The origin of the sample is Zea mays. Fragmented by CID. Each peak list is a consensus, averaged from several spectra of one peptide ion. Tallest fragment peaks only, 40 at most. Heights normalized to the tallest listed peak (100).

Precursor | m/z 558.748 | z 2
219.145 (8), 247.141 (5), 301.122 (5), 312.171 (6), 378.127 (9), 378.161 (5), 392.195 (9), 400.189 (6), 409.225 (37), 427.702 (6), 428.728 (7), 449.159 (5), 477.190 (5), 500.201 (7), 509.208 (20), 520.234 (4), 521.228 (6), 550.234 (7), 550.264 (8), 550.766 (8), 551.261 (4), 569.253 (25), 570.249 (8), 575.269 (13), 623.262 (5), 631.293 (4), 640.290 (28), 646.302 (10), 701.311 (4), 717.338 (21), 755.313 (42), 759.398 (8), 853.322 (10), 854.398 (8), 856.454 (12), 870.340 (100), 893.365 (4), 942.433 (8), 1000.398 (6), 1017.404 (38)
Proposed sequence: VFDDAC(cam)PHR
Estimated probability: 0.99
Modified residues: carbamidomethylation on C6 | Chemical formula: C47H69N15O15S | Share of listed intensity explained: 70% | Cleavages seen: 7 of 8
Identified fragments: y7 870.340; y6 755.313; y8 1017.404; y3 409.225; y5 640.290; y4 569.253; y8^2+ 509.208; y7-NH3 853.322; y3-NH3 392.195; int. FDD 378.127; y4 iso1 570.249; a2 219.145; y8-H2O^2+ 500.201; y2 312.171; b4 477.190; y6^2+ 378.161; int. FDDA 449.159; y5-NH3 623.262; b2 247.141